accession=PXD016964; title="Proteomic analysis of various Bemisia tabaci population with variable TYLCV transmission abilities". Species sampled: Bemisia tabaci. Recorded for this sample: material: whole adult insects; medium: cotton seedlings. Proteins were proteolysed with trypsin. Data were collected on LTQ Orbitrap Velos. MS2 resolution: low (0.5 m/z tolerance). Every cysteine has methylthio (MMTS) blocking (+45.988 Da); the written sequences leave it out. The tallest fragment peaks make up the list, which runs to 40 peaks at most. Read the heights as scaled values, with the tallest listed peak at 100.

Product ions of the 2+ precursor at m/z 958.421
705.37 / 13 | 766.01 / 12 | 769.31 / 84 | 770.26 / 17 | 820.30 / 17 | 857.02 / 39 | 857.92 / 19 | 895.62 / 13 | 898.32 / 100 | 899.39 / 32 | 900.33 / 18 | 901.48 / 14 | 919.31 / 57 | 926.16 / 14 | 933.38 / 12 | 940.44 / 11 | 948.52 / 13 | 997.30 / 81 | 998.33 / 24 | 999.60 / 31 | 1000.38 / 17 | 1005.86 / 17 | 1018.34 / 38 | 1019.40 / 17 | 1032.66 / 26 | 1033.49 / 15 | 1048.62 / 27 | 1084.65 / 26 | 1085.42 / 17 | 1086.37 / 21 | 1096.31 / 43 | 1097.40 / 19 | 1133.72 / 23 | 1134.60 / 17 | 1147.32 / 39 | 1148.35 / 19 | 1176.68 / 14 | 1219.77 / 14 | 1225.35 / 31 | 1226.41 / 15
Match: GFEDELEVVEGM[+15.9949]QFDR (confidence 90%)
Chemical formula: C82H122N20O31S
Matched intensity: 59%
Bond coverage: 5 of 15
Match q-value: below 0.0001
Neutral mass: 1914.827 Da
Residues the ladder does not order: G1-L6, G11-R16
Fragment ions:
| m/z | ion |
|---|---|
| 769.31 | y6 |
| 770.26 | y6 iso1 |
| 820.30 | b7 |
| 898.32 | y7 |
| 899.39 | y7 iso1 |
| 919.31 | b8 |
| 997.30 | y8 |
| 998.33 | y8 iso1 |
| 1018.34 | b9 |
| 1019.40 | b9 iso1 |
| 1096.31 | y9 |
| 1097.40 | y9 iso1 |
| 1147.32 | b10 |
| 1148.35 | b10 iso1 |
| 1225.35 | y10 |
| 1226.41 | y10 iso1 |